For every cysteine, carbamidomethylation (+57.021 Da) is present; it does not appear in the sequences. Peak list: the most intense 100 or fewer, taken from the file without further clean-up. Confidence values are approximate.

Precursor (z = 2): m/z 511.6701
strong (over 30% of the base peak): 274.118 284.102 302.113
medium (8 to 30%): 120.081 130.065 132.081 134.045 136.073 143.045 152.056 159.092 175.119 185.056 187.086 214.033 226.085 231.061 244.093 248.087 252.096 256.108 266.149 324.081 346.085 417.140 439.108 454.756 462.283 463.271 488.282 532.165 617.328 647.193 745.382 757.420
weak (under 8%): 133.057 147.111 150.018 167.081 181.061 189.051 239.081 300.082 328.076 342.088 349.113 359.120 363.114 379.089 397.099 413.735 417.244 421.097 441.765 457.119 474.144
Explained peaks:
| m/z | ion |
|---|---|
| 134.045 | y1 +D |
| 248.087 | y2 +N |
| 302.113 | b2 +DW |
| 417.140 | b3 +D |
| 532.165 | b4 +D |
| 647.193 | b5 +D |
| 231.061 | y2-NH3 |
| 359.120 | y3-NH3 |
| 474.144 | y4-NH3 |
| 284.102 | b2-H2O |
| 274.118 | a2 |
| 346.085 | internal DDD |
| 159.092 | imm. W |
Candidates, best first: {"DWDDDQND": "near certain"}
Mods: none
Calculated mass: 1021.3261 Da
Intensity explained: 40%
Backbone bonds with an ion: 6 of 7
Protein's organism: Homo sapiens
Residues the ladder does not order: D1-W2

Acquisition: The sample was prepared from Homo sapiens. Conditions of this sample: material: cancer cell line. The protease here was trypsin. MS instrument: Q Exactive Plus.